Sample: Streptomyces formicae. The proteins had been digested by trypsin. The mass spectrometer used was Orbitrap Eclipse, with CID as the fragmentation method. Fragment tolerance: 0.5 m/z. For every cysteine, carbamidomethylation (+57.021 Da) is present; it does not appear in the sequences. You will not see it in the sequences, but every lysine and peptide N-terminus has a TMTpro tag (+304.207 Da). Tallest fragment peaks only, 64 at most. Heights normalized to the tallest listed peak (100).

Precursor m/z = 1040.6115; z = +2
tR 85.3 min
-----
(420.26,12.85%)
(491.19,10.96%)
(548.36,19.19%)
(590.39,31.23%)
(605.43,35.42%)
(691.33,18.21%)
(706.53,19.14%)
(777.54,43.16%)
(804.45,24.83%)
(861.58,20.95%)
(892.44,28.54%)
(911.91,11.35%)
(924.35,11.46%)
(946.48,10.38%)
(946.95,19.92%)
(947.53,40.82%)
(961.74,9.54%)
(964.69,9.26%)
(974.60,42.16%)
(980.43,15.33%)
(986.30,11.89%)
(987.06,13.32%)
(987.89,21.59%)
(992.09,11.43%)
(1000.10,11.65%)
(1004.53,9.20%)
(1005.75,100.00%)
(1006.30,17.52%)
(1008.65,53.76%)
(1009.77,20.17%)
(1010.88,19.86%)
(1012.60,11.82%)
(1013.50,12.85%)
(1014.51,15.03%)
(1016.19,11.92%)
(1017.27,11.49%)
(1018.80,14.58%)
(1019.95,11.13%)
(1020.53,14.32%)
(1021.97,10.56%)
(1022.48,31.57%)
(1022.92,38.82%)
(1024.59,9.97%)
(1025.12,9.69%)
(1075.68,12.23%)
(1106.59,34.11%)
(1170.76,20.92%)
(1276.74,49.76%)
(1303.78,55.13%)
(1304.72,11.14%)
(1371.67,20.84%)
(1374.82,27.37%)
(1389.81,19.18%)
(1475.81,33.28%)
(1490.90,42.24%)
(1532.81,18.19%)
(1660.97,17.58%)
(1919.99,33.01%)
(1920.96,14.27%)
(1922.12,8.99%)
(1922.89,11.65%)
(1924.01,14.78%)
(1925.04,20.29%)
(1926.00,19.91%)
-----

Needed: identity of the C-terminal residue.
That is lysine (K).

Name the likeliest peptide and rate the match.
DAVTLGLTLDATGPK
Estimated probability: 99%
Alternative assignments: none in contention

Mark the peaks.
y7	1005.75
b10	1303.78
y10	1276.74
y5	777.54
y12	1490.90
b7	974.60
y3	605.43
y8	1106.59
b12	1475.81
b3	590.39
y6	892.44
b11	1374.82
b5	804.45
b6	861.58
b9-18	1170.76
y2	548.36
y11	1389.81
y4	706.53
b4	691.33
b13	1532.81
y14	1660.97
b1	420.26
b8	1075.68
b10 isotope	1304.72
b2	491.19

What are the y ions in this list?
y2, y3, y4, y5, y6, y7, y8, y10, y11, y12 and y14.

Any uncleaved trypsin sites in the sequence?
None.

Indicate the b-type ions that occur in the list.
b1, b2, b3, b4, b5, b6, b7, b8, b10, b11, b12 and b13.